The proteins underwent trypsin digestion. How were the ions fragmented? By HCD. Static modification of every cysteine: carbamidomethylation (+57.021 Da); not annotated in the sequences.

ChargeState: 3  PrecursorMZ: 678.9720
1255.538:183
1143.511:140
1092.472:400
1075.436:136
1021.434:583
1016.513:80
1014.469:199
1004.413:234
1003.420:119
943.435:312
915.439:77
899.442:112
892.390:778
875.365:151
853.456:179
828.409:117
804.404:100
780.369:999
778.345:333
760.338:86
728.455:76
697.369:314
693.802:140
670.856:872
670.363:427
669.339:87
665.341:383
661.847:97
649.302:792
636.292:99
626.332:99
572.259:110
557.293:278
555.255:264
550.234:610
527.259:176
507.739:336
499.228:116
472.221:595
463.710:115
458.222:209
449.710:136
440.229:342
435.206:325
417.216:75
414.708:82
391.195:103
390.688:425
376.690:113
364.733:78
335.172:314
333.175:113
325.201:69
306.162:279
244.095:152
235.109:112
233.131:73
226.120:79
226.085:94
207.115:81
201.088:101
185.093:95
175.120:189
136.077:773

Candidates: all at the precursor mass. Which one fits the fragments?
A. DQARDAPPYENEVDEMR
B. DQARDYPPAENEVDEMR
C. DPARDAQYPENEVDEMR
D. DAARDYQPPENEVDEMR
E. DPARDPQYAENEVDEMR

DPARDPQYAENEVDEMR (E). The matched b and y ions number 14 for A, 17 for B, 15 for C, 13 for D and 21 for E.

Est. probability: 99%
Peak identities: y1 at 175.120, y2 at 306.162, y3 at 435.206, y4 at 550.234, y5 at 649.302, y6 at 778.345, y7 at 892.390, y8 at 1021.434, y9 at 1092.472, y10 at 1255.538, b4 at 440.229, b5 at 555.255, b7 at 780.369, b7^2+ at 390.688, b8 at 943.435, b8^2+ at 472.221, b9 at 1014.469, b9^2+ at 507.739, b10 at 1143.511, b10^2+ at 572.259, b12^2+ at 693.802, y6-H2O at 760.338, y7-NH3 at 875.365, y8-H2O at 1003.420, y8-NH3 at 1004.413, y9-NH3 at 1075.436, b8-NH3^2+ at 463.710, b9-NH3^2+ at 499.228, a2 at 185.093, a5 at 527.259, a8 at 915.439, AE internal at 201.088, YA-CO internal at 207.115, EN-H2O internal at 226.085, PQ internal at 226.120, YA internal at 235.109, EN internal at 244.095, PAR internal at 325.201, PARDPQ internal at 665.341, imm. Y at 136.077